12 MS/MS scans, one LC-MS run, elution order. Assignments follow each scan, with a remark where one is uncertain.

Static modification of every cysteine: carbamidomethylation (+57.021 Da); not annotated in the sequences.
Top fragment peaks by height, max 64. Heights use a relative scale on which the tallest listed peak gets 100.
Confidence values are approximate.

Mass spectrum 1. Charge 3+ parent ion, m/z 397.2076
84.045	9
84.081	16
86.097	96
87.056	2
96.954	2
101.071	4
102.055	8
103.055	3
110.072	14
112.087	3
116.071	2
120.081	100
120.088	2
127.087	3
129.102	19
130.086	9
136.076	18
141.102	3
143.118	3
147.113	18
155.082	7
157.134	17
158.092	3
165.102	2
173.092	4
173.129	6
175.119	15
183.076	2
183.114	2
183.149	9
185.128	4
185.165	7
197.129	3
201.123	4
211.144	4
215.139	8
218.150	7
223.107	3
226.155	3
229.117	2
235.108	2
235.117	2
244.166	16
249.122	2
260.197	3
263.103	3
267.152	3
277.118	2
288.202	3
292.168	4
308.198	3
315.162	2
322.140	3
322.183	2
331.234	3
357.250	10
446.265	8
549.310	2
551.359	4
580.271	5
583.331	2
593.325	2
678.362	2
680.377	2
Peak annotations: 84.045 is Q-NH3 immonium, 86.097 is L/I immonium, 101.071 is Q immonium, 110.072 is H immonium, 112.087 is R-NH3 immonium, 120.081 is F immonium, 158.092 is y1-NH3, 173.129 is SL-CO internal, 175.119 is y1, 183.114 is SL-H2O internal, 201.123 is SL internal, 235.117 is PH internal, 267.152 is a2, 288.202 is y2, 292.168 is y5++, 446.265 is y4, 583.331 is y5, 680.377 is y6
Likeliest peptide: FFQSPHASLR 65% / DAAAEKASDIAK 15% / other 20%

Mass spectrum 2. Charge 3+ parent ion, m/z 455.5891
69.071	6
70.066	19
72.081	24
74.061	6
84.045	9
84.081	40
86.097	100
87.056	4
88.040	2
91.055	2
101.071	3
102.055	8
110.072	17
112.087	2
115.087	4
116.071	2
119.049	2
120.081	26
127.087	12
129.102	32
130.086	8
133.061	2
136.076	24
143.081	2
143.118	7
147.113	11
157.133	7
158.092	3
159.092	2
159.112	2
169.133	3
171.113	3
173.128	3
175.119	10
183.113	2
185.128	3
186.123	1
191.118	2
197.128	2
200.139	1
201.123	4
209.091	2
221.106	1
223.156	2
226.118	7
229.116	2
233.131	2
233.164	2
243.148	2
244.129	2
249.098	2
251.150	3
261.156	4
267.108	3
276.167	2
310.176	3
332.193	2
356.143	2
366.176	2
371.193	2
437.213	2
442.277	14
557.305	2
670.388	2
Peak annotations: 72.081 is V immonium, 74.061 is y1++, 84.045 is E-H2O immonium, 84.081 is K-NH3 immonium, 86.097 is L/I immonium, 87.056 is N immonium, 101.071 is Q immonium, 102.055 is E immonium, 110.072 is H immonium, 129.102 is y1-H2O, 130.086 is y1-NH3, 147.113 is y1, 157.133 is a2, 185.128 is b2, 243.148 is y2-H2O, 244.129 is y2-NH3, 261.156 is y2, 332.193 is y3, 366.176 is VEH internal, 371.193 is LEQ internal, 437.213 is AVEH internal
Likeliest peptide: IAVEHLEQIANK 90%
Modifications: none | Chemical formula: C60H101N17O19 | Theoretical neutral mass: 1363.7460 Da | Mass error: -0.4 ppm | Explained intensity: 59%

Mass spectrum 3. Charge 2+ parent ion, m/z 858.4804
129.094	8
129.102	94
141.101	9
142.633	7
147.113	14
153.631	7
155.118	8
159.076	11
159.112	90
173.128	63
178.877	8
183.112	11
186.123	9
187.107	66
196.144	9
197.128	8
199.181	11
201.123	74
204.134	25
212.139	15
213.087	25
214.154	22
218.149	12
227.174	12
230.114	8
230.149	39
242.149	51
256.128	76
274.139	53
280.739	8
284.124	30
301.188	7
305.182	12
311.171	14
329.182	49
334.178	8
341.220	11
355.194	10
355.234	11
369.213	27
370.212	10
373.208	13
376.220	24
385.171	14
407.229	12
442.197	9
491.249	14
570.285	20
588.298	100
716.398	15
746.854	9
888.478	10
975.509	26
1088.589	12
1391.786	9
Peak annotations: 129.102 is y1-H2O, 147.113 is y1, 159.076 is SA internal, 159.112 is a2, 173.128 is SL-CO internal, 183.112 is SL-H2O internal, 186.123 is y2-H2O, 187.107 is b2, 199.181 is LI-CO internal, 201.123 is SL internal, 204.134 is y2, 212.139 is TK-H2O internal, 213.087 is PD internal, 214.154 is LQ-CO internal, 227.174 is LI internal, 230.114 is ATG internal, 230.149 is TK internal, 242.149 is LQ internal, 256.128 is b3-H2O, 274.139 is b3, 284.124 is PDA internal, 301.188 is ATK internal, 305.182 is y3, 311.171 is SLQ-H2O internal, 329.182 is SLQ internal, 355.234 is LQL internal, 369.213 is b4-H2O, 373.208 is ISAT internal, 376.220 is y4, 385.171 is PDAT internal, 491.249 is y5, 570.285 is y6-H2O, 588.298 is y6, 716.398 is y7, 888.478 is y9, 975.509 is y10, 1088.589 is y11
Likeliest peptide: SVSLQLISATKPDATGK 99%
Modifications: none | Chemical formula: C74H130N20O26 | Theoretical neutral mass: 1714.9465 Da | Mass error: -0.2 ppm | Explained intensity: 88%

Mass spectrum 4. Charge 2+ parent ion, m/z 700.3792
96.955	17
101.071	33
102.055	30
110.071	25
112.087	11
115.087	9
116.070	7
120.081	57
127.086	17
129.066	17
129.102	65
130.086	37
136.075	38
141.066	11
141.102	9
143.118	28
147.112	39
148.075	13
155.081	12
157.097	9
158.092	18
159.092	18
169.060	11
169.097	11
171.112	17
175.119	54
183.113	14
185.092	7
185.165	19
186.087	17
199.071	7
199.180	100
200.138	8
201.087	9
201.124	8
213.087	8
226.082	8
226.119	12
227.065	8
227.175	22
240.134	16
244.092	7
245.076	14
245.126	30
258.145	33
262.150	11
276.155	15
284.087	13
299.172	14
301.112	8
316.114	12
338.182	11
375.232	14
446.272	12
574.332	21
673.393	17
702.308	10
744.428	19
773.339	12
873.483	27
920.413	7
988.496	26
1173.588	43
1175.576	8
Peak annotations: 101.071 is Q immonium, 102.055 is E immonium, 112.087 is R-NH3 immonium, 158.092 is y1-NH3, 175.119 is y1, 199.180 is a2, 227.175 is b2, 245.126 is y2-NH3, 262.150 is y2, 299.172 is IGQ internal, 301.112 is GQD internal, 316.114 is DEA internal, 375.232 is y3, 446.272 is y4, 574.332 is y5, 673.393 is y6, 744.428 is y7, 873.483 is y8, 988.496 is y9, 1173.588 is y11
Likeliest peptide: IIGQDEAVQAISR 99%
Modifications: none | Chemical formula: C59H102N18O21 | Theoretical neutral mass: 1398.7467 Da | Mass error: -2.0 ppm | Explained intensity: 42%

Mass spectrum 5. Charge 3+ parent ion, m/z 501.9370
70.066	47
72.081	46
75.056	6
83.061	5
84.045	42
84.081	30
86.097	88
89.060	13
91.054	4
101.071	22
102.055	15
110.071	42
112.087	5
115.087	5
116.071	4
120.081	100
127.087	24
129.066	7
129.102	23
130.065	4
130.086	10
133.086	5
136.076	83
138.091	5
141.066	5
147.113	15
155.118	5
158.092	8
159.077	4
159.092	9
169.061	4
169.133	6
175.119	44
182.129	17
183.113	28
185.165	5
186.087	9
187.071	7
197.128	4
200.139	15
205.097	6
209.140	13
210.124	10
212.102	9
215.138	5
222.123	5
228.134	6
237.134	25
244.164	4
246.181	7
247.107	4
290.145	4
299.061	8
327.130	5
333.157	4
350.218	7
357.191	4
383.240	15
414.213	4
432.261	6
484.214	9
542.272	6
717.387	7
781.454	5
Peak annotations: 72.081 is V immonium, 84.045 is E-H2O immonium, 84.081 is K-NH3 immonium, 86.097 is L/I immonium, 101.071 is a1, 102.055 is E immonium, 110.071 is H immonium, 120.081 is F immonium, 129.102 is y1-H2O, 130.086 is y1-NH3, 136.076 is Y immonium, 147.113 is y1, 158.092 is GQ-CO internal, 159.077 is GE-CO internal, 169.061 is GE-H2O internal, 186.087 is GQ internal, 187.071 is GE internal, 200.139 is a2, 205.097 is FG internal, 209.140 is VH-CO internal, 210.124 is b2-H2O, 228.134 is b2, 237.134 is VH internal, 246.181 is y2, 333.157 is FGQ internal, 350.218 is LVH internal, 357.191 is b3-H2O, 383.240 is y3, 414.213 is b4-H2O, 542.272 is b5-H2O, 781.454 is y7
Likeliest peptide: QVFGQYGELVHVK 90%
Modifications: none | Chemical formula: C70H106N18O19 | Theoretical neutral mass: 1502.7882 Da | Mass error: +0.7 ppm | Explained intensity: 68%

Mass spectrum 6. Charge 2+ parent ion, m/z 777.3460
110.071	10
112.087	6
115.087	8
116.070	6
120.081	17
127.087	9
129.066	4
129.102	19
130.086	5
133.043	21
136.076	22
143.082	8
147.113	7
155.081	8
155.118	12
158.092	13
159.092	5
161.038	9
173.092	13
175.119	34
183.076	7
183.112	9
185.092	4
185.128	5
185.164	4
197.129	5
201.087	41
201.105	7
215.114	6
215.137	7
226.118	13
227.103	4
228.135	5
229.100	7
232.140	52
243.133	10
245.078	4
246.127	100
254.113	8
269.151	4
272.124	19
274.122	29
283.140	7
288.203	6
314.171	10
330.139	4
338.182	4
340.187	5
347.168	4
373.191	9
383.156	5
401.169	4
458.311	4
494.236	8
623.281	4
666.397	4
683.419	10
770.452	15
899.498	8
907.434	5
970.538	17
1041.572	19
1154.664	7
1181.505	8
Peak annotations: 112.087 is R-NH3 immonium, 120.081 is F immonium, 133.043 is a1, 158.092 is y1-NH3, 175.119 is y1, 215.114 is y2-NH3, 215.137 is LE-CO internal, 228.135 is NL internal, 232.140 is y2, 243.133 is LE internal, 246.127 is a2, 274.122 is b2, 330.139 is y3-NH3, 347.168 is y3, 373.191 is b3, 494.236 is y4, 623.281 is y5, 907.434 is y8, 1181.505 is y10
Likeliest peptide: CLVCNGNLEFDGR 99%
Modifications: only the fixed ones | Chemical formula: C63H100N20O22S2 | Theoretical neutral mass: 1552.6762 Da | Mass error: +0.8 ppm | Explained intensity: 46%
Likely also present: EAAELAAESPQGILR (2+, m/z 777.91): 201.087 is b2, 272.124 is b3, 288.203 is y2, 401.169 is b4, 458.311 is y4, 683.419 is y6, 770.452 is y7, 899.498 is y8, 970.538 is y9, 1041.572 is y10

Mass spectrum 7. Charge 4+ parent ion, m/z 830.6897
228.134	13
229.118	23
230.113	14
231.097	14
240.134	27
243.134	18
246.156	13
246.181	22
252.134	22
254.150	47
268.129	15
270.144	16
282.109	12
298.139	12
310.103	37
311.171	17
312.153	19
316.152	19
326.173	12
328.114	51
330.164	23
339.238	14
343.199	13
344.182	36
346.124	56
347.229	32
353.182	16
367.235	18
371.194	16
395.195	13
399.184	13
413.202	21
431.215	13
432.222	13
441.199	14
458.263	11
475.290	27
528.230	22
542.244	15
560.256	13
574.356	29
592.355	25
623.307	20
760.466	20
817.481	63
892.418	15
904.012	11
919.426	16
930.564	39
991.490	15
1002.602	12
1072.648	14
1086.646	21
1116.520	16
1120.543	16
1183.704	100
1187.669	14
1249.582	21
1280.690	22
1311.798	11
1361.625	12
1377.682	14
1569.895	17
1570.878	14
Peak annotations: 246.181 is y2, 252.134 is PTA-H2O internal, 254.150 is PGV internal, 270.144 is PTA internal, 298.139 is DLS-H2O internal, 312.153 is TDL-H2O internal, 316.152 is DLS internal, 326.173 is b3-H2O, 328.114 is ETD-H2O internal, 330.164 is TDL internal, 343.199 is GSVV internal, 344.182 is b3, 346.124 is ETD internal, 347.229 is y3, 367.235 is PGVI internal, 371.194 is PTAT internal, 413.202 is DLSP internal, 458.263 is y4-NH3, 475.290 is y4, 542.244 is b5-H2O, 560.256 is b5, 574.356 is y5, 592.355 is y12++, 817.481 is y8, 930.564 is y9, 1086.646 is y11, 1183.704 is y12, 1280.690 is y24++, 1311.798 is y13, 1569.895 is y15
Likeliest peptide: TIETDLSPTATQQQHVEEKPGVIGSVVQTVK 90%
Modifications: none | Chemical formula: C143H239N39O51 | Theoretical neutral mass: 3318.7307 Da | Mass error: -0.3 ppm | Explained intensity: 60%

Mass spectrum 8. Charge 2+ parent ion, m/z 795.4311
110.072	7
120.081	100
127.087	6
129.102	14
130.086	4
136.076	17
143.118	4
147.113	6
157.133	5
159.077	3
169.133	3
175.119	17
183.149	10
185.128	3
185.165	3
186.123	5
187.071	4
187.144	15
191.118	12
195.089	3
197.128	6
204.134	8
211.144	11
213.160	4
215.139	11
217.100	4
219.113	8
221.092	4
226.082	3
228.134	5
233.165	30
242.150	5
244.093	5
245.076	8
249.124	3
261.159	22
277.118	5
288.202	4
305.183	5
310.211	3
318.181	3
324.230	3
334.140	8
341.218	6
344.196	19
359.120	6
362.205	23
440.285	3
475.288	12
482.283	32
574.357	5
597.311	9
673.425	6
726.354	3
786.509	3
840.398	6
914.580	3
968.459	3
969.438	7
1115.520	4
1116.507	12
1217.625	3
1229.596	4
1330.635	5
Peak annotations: 120.081 is F immonium, 129.102 is y1-H2O, 130.086 is y1-NH3, 147.113 is y1, 186.123 is y2-H2O, 191.118 is a2, 204.134 is y2, 219.113 is b2, 305.183 is y3, 334.140 is b3, 341.218 is VQI internal, 344.196 is y4-H2O, 359.120 is DEN internal, 362.205 is y4, 440.285 is VQIV internal, 475.288 is y5, 574.357 is y6, 673.425 is y7, 786.509 is y8
Likeliest peptide: FADENVQIVVLGTGK 99%
Modifications: none | Chemical formula: C71H116N18O23 | Theoretical neutral mass: 1588.8461 Da | Mass error: +1.0 ppm | Explained intensity: 44%

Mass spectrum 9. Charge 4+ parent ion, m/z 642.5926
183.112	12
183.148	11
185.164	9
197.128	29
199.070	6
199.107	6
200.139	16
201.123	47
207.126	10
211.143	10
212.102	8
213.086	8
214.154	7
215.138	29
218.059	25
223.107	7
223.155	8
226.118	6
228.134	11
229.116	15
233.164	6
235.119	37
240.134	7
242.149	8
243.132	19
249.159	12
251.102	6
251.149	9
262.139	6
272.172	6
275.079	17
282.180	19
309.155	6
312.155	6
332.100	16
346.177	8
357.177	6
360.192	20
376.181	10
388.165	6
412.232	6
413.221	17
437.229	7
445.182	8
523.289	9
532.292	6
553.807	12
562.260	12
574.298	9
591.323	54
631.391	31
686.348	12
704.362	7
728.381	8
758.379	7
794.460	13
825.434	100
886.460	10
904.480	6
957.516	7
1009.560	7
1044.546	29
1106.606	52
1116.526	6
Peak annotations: 199.070 is b2-H2O, 282.180 is LPA internal, 332.100 is GCN internal, 346.177 is PTF internal, 360.192 is PVY internal, 388.165 is CNL internal, 413.221 is y7++, 445.182 is IGCN internal, 523.289 is b5-H2O, 553.807 is y10++, 574.298 is y5-NH3, 591.323 is y5, 686.348 is b6-H2O, 704.362 is b6, 728.381 is y6, 825.434 is y7, 886.460 is b8-H2O, 904.480 is b8, 1009.560 is y9, 1106.606 is y10
Likeliest peptide: ESKPVYISIGCNLPAIPHPTFAR 90%
Modifications: only the fixed ones | Chemical formula: C117H183N31O32S | Theoretical neutral mass: 2566.3366 Da | Mass error: +1.8 ppm | Explained intensity: 41%

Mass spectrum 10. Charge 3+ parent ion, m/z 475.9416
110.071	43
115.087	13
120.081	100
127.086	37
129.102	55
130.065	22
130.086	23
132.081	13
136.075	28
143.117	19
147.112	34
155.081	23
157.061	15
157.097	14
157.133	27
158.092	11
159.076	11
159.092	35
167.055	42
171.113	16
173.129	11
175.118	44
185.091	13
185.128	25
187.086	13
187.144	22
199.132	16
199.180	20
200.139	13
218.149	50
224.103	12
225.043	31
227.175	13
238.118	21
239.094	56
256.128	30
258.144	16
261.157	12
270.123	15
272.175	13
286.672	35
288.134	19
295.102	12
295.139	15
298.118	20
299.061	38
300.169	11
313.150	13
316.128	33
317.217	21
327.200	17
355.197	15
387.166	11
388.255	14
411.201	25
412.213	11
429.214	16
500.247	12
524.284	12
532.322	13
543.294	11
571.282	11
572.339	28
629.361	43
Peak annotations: 129.102 is y1-H2O, 130.086 is y1-NH3, 147.112 is y1, 159.092 is W immonium, 200.139 is y2-H2O, 218.149 is y2, 238.118 is PSA-H2O internal, 256.128 is PSA internal, 258.144 is SAV internal, 286.672 is y6++, 288.134 is a2, 298.118 is b2-H2O, 313.150 is GPSA internal, 316.128 is b2, 317.217 is y3, 355.197 is LGPS internal, 388.255 is y4, 411.201 is b3-H2O, 429.214 is b3, 524.284 is b4-H2O, 572.339 is y6, 629.361 is y7
Likeliest peptide: EWIIAALGPSAVAK 99%
Modifications: none | Chemical formula: C67H108N16O18 | Theoretical neutral mass: 1424.8028 Da | Mass error: +0.2 ppm | Explained intensity: 38%

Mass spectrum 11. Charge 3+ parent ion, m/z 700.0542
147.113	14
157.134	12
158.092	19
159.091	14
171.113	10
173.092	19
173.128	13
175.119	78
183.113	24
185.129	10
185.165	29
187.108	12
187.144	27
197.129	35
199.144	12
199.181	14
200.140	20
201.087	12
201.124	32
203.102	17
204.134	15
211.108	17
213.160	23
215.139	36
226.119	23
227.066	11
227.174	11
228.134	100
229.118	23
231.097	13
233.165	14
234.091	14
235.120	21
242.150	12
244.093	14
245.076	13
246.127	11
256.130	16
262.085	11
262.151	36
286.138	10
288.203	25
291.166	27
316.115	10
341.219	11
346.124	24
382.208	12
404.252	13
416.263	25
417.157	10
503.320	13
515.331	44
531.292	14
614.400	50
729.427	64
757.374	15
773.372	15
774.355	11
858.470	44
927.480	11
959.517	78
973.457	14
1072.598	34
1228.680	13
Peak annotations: 158.092 is y1-NH3, 171.113 is LG internal, 173.092 is TA internal, 175.119 is y1, 185.165 is VI-CO internal, 187.144 is IT-CO internal, 197.129 is IT-H2O internal, 199.144 is VV internal, 200.140 is a2, 201.087 is AE internal, 201.124 is DL-CO internal, 203.102 is TE-CO internal, 211.108 is b2-NH3, 213.160 is VI internal, 215.139 is IT internal, 227.066 is ED-H2O internal, 228.134 is b2, 229.118 is DL internal, 231.097 is TE internal, 242.150 is QL internal, 245.076 is ED internal, 286.138 is DLG internal, 288.203 is y2, 316.115 is AED internal, 341.219 is b3, 346.124 is TED internal, 416.263 is y3, 515.331 is y4, 614.400 is y5, 729.427 is y6, 757.374 is b7, 858.470 is y7, 927.480 is b9, 959.517 is y8, 1072.598 is y9
Likeliest peptide: INITAEDLGVITEDVVQLR 99%
Modifications: none | Chemical formula: C91H156N24O32 | Theoretical neutral mass: 2097.1317 Da | Mass error: +4.3 ppm | Explained intensity: 70%

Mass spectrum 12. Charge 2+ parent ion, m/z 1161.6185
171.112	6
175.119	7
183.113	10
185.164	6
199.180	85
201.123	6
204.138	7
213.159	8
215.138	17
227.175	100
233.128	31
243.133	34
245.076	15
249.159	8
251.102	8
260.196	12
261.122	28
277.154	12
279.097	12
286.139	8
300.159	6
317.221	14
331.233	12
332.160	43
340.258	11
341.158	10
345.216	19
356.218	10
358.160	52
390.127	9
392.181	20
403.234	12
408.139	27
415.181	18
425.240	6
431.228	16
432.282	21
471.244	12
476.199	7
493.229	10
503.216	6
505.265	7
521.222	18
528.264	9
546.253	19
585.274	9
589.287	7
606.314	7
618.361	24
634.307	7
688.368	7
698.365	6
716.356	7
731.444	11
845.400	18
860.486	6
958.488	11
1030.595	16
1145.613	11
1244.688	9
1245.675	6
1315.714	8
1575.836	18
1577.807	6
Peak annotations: 199.180 is a2, 227.175 is b2, 260.196 is y2, 286.139 is AVD internal, 331.233 is y3, 332.160 is PYA internal, 340.258 is b3, 356.218 is LIE internal, 358.160 is IED internal, 390.127 is EDY-H2O internal, 408.139 is EDY internal, 415.181 is DGLE internal, 431.228 is PYAV internal, 432.282 is y4, 471.244 is LIED internal, 521.222 is IEDY internal, 546.253 is PYAVD internal, 618.361 is y5, 731.444 is y6, 860.486 is y7, 1030.595 is y9, 1145.613 is y10, 1244.688 is y11, 1315.714 is y12, 1575.836 is y14
Likeliest peptide: LLIEDYPYAVDGLEIWTAIK 99%
Modifications: none | Chemical formula: C111H168N22O32 | Theoretical neutral mass: 2321.2195 Da | Mass error: +1.3 ppm | Explained intensity: 57%

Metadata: The protease used was trypsin. Tandem mass spectra were obtained by HCD.